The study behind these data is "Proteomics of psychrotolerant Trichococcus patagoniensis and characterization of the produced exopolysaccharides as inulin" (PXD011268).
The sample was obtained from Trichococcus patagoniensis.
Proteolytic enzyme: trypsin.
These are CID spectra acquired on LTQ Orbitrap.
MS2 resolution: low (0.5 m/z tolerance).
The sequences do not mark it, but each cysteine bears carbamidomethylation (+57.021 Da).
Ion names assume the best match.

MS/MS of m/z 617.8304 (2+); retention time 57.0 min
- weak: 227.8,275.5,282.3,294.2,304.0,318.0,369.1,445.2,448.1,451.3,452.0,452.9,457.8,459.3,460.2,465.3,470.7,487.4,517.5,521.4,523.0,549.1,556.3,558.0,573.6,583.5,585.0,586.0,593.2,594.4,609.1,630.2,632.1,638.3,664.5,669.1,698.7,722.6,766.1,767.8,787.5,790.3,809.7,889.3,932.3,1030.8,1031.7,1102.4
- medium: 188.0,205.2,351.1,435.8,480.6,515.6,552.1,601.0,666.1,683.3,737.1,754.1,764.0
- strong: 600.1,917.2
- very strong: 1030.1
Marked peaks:
y2	318.0
y4	552.1
y6	764.0
b2	227.8
b7	683.3
b8	754.1
b9	917.2
b10	1030.1
y8-18	932.3
y10-18	1102.4
b5-18	452.9
b7-17	666.1
b8-17	737.1
a9	889.3
Sequence: NIGGEVLAYIW
Confidence: almost certain, 99%
Chemical formula: C59H87N13O16
Monoisotopic mass: 1233.6394 Da
Matched intensity: 42%
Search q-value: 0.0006
Taxon: Trichococcus patagoniensis
Neutral mass: 1233.646 Da
Order not shown by the fragments: N1-I2, G3-E5, V6-L7